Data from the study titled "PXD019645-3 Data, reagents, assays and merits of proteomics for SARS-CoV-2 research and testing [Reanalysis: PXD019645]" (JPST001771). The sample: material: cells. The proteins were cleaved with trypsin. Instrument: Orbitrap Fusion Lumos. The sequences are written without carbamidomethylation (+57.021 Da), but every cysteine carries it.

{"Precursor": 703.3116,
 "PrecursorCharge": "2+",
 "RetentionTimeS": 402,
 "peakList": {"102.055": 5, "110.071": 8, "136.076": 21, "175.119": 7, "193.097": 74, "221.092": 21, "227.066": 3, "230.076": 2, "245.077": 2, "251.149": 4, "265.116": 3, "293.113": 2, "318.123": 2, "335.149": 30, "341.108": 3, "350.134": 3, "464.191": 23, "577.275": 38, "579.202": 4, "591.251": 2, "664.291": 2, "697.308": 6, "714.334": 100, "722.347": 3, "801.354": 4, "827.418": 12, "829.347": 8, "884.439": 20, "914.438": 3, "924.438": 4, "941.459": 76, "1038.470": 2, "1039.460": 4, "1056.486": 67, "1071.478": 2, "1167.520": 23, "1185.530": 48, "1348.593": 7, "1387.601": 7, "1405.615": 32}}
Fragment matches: 102.06 is imm E; 110.07 is imm H; 136.08 is imm Y; 175.12 is y1; 193.10 is a2; 221.09 is b2; 227.07 is int. ED-H2O; 230.08 is int. DGG; 245.08 is int. ED; 251.15 is int. IH; 265.12 is int. YE-CO; 293.11 is int. YE; 318.12 is y2-NH3; 335.15 is y2; 350.13 is b3; 464.19 is y3; 577.28 is y4; 579.20 is b6; 697.31 is y5-NH3; 714.33 is y5; 801.35 is a8; 827.42 is y6; 829.35 is b8; 884.44 is y7; 941.46 is y8; 1038.47 is y9-H2O; 1039.46 is y9-NH3; 1056.49 is y9; 1071.48 is b10; 1167.52 is y10-H2O; 1185.53 is y10; 1348.59 is y11; 1405.62 is precursor
Possible peptides:
1. GYEDGGIHLECR - 0.99
PTMs: only the fixed ones
Molecular formula: C58H88N18O21S
Monoisotopic mass: 1404.6092 Da
Mass error: -0.4 ppm
Bond coverage: 11 of 11
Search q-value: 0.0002
Measured neutral mass: 1404.609 Da
Residues whose order the peaks leave open: none